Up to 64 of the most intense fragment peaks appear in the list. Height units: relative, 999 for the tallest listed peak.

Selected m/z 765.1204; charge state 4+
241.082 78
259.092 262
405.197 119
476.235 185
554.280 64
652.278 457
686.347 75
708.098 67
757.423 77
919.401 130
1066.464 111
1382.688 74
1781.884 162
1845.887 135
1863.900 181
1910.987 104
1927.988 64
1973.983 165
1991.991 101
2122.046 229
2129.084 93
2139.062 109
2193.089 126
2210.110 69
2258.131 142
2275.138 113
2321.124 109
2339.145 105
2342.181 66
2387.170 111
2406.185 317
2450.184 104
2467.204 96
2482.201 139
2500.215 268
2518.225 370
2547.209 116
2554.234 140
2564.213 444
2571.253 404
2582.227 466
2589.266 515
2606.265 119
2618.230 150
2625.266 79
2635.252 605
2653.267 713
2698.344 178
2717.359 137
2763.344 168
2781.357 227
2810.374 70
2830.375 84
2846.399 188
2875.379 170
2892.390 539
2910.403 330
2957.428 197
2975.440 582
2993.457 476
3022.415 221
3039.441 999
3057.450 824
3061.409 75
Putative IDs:
1. HNERDRRIYANM[Dioxidation]FKKFAEQDAKEE, long shot, 35%
Observed mass: 3056.452 Da
Labelled peaks:
241.082 78 unknown
259.092 262 y2-H2O
405.197 119 y3
476.235 185 y4
554.280 64 unknown
652.278 457 b5
686.347 75 unknown
708.098 67 unknown
757.423 77 unknown
919.401 130 y8
1066.464 111 y9
1382.688 74 unknown
1781.884 162 unknown
1845.887 135 b14-H2O
1863.900 181 b14
1910.987 104 unknown
1927.988 64 unknown
1973.983 165 b15-H2O
1991.991 101 b15
2122.046 229 b16-NH3
2129.084 93 unknown
2139.062 109 b16
2193.089 126 b17-NH3
2210.110 69 b17
2258.131 142 unknown
2275.138 113 unknown
2321.124 109 b18-H2O
2339.145 105 b18
2342.181 66 unknown
2387.170 111 unknown
2406.185 317 y19
2450.184 104 b19-NH3
2467.204 96 b19
2482.201 139 unknown
2500.215 268 unknown
2518.225 370 unknown
2547.209 116 unknown
2554.234 140 a20
2564.213 444 b20-H2O
2571.253 404 unknown
2582.227 466 b20
2589.266 515 unknown
2606.265 119 unknown
2618.230 150 unknown
2625.266 79 a21
2635.252 605 b21-H2O
2653.267 713 b21
2698.344 178 unknown
2717.359 137 unknown
2763.344 168 b22-H2O
2781.357 227 b22
2810.374 70 unknown
2830.375 84 unknown
2846.399 188 unknown
2875.379 170 unknown
2892.390 539 b23-H2O
2910.403 330 b23
2957.428 197 unknown
2975.440 582 unknown
2993.457 476 unknown
3022.415 221 unknown
3039.441 999 unknown
3057.450 824 p
3061.409 75 unknown

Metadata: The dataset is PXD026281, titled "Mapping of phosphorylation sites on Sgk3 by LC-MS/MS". This one is from Homo sapiens. The study maps phosphorylation sites on recombinant human Sgk3 kinase purified from two expression hosts, insect Sf9 cells and human HEK 293T cells, to check stimulation loop, turn motif and hydrophobic motif phosphorylation. Each purified protein was digested with GluC and analysed by LC-MS/MS. Digestion of the proteins employed Glu-C. Mass spectrometer: Q Exactive. Note that fragments of known charge are reported as if singly charged.